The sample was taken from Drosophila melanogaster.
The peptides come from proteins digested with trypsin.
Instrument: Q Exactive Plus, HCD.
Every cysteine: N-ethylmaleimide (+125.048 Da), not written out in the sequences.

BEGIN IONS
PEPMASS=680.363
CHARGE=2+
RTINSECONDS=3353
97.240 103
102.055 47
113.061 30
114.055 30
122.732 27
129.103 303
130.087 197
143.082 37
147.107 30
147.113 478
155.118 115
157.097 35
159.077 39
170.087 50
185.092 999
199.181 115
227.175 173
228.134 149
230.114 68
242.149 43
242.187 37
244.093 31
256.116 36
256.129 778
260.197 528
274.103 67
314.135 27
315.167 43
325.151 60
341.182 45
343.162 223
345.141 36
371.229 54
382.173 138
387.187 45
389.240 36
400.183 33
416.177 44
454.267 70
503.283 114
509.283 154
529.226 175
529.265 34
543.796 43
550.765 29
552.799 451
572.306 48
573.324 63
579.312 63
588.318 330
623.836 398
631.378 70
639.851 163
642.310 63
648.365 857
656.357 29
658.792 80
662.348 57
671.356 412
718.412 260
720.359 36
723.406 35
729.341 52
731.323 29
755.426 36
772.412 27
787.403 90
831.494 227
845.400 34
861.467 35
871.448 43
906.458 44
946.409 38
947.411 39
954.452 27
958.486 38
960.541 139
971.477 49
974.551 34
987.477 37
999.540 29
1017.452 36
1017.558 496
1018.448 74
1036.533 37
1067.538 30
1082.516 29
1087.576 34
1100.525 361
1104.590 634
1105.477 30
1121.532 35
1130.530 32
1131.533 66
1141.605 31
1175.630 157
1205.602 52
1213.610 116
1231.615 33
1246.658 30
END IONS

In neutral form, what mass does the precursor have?
Using (m/z − 1.00728) × 2, the mass is 1358.711 Da.

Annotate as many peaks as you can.
185.09: b2, 256.13: b3, 1104.59: y10, 260.20: y2, 1017.56: y9, 147.11: y1, 552.80: y10²⁺, 671.36: p-H2O²⁺, 623.84: y12²⁺, 1100.53: b11, 588.32: y11²⁺, 129.10: y1-H2O, 718.41: y6, 831.49: y7, 343.16: b4, 130.09: y1-NH3, 529.23: b6, 1175.63: y11, 509.28: y9²⁺, 228.13: a3, 960.54: y8, 382.17: b5-H2O, 1213.61: b12, 503.28: y4, 631.38: y5, 230.11: int AAS, 274.10: int SGE, 579.31: y11-H2O²⁺, 642.31: b7, 325.15: b4-H2O, 371.23: y3-H2O, 729.34: b8, 971.48: b10, 102.06: imm. E, 387.19: int SGEL, 543.80: y10-H2O²⁺, 315.17: a4, 159.08: int AS, 242.19: y2-H2O, 143.08: int AA, 389.24: y3, 345.14: int ASGE, 157.10: a2, 400.18: b5, 244.09: int NE, 114.06: b1, 1246.66: y12, 550.77: b11²⁺, 999.54: y9-H2O, 1082.52: b11-H2O, 954.45: b10-NH3

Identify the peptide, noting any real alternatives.
[Acetyl]-AAASGELSKNELK (0.99)